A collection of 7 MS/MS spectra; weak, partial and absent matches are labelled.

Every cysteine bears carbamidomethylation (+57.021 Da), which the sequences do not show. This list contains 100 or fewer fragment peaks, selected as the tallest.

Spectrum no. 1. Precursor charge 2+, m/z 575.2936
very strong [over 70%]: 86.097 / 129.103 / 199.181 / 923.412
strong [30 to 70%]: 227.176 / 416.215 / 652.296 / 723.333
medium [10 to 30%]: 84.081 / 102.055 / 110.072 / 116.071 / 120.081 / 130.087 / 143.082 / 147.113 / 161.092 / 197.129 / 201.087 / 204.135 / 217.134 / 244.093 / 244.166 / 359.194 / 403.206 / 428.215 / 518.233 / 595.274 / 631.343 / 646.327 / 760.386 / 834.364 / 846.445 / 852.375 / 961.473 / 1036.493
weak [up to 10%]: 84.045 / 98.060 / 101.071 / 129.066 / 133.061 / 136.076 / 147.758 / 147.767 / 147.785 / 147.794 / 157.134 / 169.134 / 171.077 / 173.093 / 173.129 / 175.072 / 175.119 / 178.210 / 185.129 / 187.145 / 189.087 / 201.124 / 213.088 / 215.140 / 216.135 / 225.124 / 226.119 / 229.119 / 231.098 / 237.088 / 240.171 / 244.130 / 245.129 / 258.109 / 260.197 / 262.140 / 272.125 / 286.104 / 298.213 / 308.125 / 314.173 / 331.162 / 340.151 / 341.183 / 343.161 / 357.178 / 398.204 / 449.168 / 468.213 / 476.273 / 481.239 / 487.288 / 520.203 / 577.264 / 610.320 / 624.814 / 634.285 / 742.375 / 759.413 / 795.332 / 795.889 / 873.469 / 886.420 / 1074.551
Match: not identified

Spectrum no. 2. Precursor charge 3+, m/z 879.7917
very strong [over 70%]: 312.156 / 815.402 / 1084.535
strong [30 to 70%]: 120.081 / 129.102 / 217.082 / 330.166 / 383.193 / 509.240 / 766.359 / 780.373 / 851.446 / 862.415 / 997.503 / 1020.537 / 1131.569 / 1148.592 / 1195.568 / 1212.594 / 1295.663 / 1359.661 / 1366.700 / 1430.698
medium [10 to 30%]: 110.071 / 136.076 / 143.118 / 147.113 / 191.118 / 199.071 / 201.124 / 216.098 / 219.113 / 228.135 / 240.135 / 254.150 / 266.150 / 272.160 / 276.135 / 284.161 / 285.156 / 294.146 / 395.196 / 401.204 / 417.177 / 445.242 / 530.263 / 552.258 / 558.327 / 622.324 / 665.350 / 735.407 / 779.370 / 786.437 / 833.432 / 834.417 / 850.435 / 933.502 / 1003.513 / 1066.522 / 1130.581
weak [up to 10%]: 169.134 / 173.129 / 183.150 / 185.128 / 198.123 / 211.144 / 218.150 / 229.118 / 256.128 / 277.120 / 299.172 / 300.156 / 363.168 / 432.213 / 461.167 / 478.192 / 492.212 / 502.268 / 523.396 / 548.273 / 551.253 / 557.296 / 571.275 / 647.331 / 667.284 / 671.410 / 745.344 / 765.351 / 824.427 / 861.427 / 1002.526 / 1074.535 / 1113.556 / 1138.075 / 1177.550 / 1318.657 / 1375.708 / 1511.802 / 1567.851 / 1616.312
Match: (+42.01)-AHITRAALESIAFQSFDILNTM(+15.99)K as its M+2 isotope, probability 0.99
Assigned peaks:
110.071  imm(H)
120.081  imm(F)
129.102  y1-H2O
147.113  y1
254.150  internal SIA-H2O
272.160  internal SIA
276.135  y2-H2O
277.120  y2-NH3
294.146  y2
312.156  internal LES-H2O
330.166  internal LES
363.168  internal FQS
395.196  y3
401.204  internal ALES
445.242  y4-CH4SO
478.192  internal QSFD
492.212  y4-NH3
509.240  y4
558.327  y5-CH4SO
622.324  y5
671.410  y6-CH4SO
735.407  y6
786.437  y7-CH4SO
850.435  y7
851.446  y7 M+1
933.502  y8-CH4SO
997.503  y8
1020.537  y9-CH4SO
1066.522  y9-H2O
1084.535  y9
1148.592  y10-CH4SO
1195.568  y10-NH3
1212.594  y10
1295.663  y11-CH4SO
1359.661  y11
1366.700  y12-CH4SO
1430.698  y12

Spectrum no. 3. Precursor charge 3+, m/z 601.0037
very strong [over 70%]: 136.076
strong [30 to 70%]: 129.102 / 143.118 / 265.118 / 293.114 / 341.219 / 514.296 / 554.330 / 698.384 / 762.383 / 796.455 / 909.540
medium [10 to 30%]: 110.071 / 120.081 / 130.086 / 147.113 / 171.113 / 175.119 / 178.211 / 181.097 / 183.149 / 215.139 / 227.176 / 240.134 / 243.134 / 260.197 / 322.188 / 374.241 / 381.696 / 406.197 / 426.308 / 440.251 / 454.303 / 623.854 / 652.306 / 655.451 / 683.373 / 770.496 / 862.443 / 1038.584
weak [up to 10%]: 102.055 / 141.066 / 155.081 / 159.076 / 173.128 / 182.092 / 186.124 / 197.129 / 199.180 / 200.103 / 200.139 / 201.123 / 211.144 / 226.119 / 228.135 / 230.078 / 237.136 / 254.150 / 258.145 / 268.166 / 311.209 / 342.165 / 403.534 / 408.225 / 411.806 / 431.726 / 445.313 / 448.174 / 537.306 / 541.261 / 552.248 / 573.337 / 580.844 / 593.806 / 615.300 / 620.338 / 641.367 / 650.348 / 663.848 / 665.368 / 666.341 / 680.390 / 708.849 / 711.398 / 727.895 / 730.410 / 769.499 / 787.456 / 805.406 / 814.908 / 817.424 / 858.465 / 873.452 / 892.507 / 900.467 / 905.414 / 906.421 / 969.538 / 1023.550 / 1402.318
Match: none found

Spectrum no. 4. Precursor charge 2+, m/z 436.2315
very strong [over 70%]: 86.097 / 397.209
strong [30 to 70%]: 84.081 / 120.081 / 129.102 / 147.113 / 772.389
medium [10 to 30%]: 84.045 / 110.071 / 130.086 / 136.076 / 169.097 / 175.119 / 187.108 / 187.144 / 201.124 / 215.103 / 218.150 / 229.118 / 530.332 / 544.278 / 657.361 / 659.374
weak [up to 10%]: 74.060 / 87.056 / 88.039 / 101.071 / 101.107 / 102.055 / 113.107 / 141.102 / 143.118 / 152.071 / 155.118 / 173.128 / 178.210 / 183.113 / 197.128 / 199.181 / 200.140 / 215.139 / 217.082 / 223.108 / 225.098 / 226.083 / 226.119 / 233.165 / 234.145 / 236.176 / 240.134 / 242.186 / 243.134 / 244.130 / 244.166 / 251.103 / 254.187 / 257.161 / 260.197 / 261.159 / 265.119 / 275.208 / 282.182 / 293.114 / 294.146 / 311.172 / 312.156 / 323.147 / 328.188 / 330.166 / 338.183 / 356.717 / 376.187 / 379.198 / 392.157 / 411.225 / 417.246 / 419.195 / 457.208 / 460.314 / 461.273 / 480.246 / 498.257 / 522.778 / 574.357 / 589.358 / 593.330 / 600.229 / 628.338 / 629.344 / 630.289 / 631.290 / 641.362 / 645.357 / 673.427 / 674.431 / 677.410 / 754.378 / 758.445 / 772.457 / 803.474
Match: VDLPNN(+0.98)AK, probability 0.60; or VDLPN(+0.98)NAK, probability 0.40
Too few site-determining ions to place the modification firmly.
Assigned peaks for the leading candidate:
84.081  imm(K-NH3)
86.097  imm(L/I)
87.056  imm(N)
88.039  imm(D)
101.107  imm(K)
129.102  y1-H2O
130.086  y1-NH3
147.113  y1
187.108  a2
200.140  y2-H2O
201.124  y2-NH3
215.103  b2
218.150  y2
328.188  b3
544.278  y5
657.361  y6
754.378  y7-H2O
772.389  y7

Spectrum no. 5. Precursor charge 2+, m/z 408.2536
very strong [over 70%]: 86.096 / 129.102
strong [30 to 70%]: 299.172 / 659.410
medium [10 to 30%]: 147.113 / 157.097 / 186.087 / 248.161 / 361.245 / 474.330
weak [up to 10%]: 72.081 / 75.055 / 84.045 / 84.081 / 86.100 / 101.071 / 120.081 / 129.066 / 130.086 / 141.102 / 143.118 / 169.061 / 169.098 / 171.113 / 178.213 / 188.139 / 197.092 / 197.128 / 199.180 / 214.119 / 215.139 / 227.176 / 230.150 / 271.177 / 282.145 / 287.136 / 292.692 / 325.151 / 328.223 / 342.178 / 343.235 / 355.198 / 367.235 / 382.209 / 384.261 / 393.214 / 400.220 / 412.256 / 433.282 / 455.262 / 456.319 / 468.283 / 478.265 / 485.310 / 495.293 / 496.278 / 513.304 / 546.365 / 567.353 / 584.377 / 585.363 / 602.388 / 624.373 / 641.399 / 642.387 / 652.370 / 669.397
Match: (+42.01)-IGQLLTK as its M+1 isotope, probability 0.90
Assigned peaks:
84.045  imm(Q-NH3)
84.081  imm(K-NH3)
86.096  imm(L/I)
101.071  imm(Q)
129.102  y1-H2O
130.086  y1-NH3
147.113  y1
186.087  internal GQ
197.128  internal LT-H2O
199.180  internal LL-CO
215.139  internal LT
227.176  internal LL
230.150  y2-H2O
248.161  y2
292.692  y5-H2O²⁺
299.172  internal GQL
328.223  internal LLT
343.235  y3-H2O
361.245  y3
412.256  internal GQLL
456.319  y4-H2O
474.330  y4
567.353  b5
584.377  y5-H2O
585.363  y5-NH3
602.388  y5
641.399  y6-H2O
642.387  y6-NH3
659.410  y6

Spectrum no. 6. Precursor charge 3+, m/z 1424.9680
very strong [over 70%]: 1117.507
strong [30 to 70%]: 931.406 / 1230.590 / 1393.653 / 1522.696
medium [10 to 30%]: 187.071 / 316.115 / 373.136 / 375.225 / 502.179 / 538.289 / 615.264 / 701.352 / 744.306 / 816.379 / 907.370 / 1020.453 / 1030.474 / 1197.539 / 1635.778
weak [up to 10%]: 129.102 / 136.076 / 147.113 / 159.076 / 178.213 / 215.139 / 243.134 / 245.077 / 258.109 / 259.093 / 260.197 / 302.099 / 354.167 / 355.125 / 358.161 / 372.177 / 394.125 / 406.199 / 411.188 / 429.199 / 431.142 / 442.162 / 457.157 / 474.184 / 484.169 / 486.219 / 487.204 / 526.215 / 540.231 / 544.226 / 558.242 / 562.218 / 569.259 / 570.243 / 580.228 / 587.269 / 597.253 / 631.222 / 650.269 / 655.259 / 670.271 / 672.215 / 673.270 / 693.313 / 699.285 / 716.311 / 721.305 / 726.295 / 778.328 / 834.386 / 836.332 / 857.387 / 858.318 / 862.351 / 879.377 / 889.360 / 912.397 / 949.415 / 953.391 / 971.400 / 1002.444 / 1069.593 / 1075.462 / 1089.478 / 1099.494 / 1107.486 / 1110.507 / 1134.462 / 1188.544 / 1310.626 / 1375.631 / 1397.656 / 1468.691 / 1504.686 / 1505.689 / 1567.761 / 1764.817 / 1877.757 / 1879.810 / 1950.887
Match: not identified

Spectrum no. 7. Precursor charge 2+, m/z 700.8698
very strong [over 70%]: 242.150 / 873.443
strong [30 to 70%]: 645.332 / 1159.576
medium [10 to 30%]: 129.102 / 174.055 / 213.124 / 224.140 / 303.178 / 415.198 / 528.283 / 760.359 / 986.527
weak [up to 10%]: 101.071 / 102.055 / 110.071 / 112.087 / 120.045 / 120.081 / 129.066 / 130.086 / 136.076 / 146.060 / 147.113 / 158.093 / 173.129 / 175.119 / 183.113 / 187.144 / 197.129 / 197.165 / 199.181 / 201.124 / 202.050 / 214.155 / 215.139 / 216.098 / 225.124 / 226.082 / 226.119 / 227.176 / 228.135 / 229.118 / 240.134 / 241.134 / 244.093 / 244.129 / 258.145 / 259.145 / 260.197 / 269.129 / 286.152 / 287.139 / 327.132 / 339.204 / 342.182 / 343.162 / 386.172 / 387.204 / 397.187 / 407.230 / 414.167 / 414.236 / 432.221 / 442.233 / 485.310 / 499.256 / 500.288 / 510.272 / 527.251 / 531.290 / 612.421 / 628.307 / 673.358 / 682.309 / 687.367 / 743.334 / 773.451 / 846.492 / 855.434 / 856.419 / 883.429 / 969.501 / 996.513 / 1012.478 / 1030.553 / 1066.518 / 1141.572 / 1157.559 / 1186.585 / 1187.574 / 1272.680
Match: unknown

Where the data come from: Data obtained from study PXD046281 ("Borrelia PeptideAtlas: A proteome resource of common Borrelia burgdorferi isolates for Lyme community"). Sample organism: Borreliella burgdorferi.